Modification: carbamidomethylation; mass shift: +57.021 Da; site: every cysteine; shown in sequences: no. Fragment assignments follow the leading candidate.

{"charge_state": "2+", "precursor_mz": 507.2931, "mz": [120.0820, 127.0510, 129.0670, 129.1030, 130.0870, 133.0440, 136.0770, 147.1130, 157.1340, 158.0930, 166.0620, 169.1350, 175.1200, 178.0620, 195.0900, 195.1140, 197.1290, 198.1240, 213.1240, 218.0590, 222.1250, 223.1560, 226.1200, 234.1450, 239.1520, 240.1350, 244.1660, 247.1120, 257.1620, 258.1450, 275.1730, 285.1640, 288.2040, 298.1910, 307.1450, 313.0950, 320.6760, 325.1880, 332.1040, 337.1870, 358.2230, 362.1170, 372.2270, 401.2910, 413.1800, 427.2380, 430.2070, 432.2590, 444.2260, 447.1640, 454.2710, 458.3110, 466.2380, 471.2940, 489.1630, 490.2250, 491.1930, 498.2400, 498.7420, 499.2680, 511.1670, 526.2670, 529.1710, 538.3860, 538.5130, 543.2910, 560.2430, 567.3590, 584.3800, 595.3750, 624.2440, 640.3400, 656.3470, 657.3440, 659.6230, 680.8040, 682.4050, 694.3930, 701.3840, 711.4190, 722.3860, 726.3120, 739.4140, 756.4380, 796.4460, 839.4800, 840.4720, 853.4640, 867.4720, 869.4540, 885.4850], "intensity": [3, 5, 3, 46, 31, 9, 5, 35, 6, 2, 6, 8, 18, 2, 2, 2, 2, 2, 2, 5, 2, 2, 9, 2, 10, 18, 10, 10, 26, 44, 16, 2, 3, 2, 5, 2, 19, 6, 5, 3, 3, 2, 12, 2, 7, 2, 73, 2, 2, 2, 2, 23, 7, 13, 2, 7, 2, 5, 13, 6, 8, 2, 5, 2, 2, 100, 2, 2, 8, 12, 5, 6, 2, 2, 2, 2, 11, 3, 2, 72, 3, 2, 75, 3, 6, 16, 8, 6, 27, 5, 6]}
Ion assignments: 147.1130 y1 +K, 275.1730 y2 +Q, 471.2940 y4 +PV, 584.3800 y5 +L, 430.2070 b4, 543.2910 b5 +L, 640.3400 b6 +P, 320.6760 b6^2+, 739.4140 b7 +V, 867.4720 b8 +Q, 129.1030 y1-H2O, 130.0870 y1-NH3, 257.1620 y2-H2O, 258.1450 y2-NH3, 454.2710 y4-NH3, 567.3590 y5-NH3, 413.1800 b4-NH3, 526.2670 b5-NH3, 722.3860 b7-NH3, 711.4190 a7, 839.4800 a8, 169.1350 int(PV-CO), 197.1290 int(PV), 325.1880 int(PVQ)
Rank 1: RTGDLPVQK - 99%
Chemical formula: C43H76N14O14 | Bond coverage: 5 of 8 | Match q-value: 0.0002 | Order not shown by the fragments: R1-D4

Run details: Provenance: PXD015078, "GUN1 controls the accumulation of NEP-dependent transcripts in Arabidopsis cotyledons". Sample source (organism): Arabidopsis thaliana. The sample: strain: Col-0; genotype: wild type; material: seedlings (cotyledons); treatment: none (no lincomycin); time: 6 days after sowing; extract: soluble protein fraction. Proteins were proteolysed with trypsin. Run on Q Exactive.